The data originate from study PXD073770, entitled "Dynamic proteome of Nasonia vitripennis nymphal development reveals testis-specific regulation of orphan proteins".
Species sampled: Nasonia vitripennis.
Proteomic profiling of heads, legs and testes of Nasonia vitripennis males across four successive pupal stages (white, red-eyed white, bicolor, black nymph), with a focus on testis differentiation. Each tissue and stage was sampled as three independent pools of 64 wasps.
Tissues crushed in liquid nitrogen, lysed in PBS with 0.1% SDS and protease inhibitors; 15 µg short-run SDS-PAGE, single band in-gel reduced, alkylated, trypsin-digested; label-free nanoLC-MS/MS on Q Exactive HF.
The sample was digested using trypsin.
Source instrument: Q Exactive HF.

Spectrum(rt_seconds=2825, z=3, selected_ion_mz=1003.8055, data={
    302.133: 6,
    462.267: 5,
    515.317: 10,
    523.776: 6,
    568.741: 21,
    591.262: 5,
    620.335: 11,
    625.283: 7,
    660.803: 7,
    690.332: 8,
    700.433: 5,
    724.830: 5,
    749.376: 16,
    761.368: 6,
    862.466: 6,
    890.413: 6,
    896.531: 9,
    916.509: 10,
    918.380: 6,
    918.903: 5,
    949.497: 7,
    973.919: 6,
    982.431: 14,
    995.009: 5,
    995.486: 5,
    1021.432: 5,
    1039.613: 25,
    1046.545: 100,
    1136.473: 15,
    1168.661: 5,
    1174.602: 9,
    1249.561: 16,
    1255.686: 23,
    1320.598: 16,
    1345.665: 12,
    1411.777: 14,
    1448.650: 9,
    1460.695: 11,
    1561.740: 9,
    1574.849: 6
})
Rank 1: TTNHHVAEMDIAQTDGNQPSIESASSLR
Certainty: 99%
Molecular formula: C122H197N39O48S
Theoretical neutral mass: 3008.3894 Da
Precursor error: +1.8 ppm
Share of listed intensity explained: 71%
Cleavages seen: 17 of 27
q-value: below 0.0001
Measured neutral mass: 3008.395 Da
Residues whose order the peaks leave open: T1-H5, M9-D10, G16-N17, S23-A24, S25-R28
Ions assigned:
  462.267 y4
  523.776 y10++
  568.741 b10++
  591.262 b5
  620.335 y6
  625.283 b11++
  660.803 b12++
  690.332 b6
  724.830 b13++
  749.376 y7
  761.368 b7
  862.466 y8
  890.413 b8
  949.497 y9
  973.919 b18-NH3++
  982.431 b18++
  1046.545 y10
  1136.473 b10
  1174.602 y11
  1249.561 b11
  1320.598 b12
  1345.665 y13
  1448.650 b13
  1460.695 y14
  1561.740 y15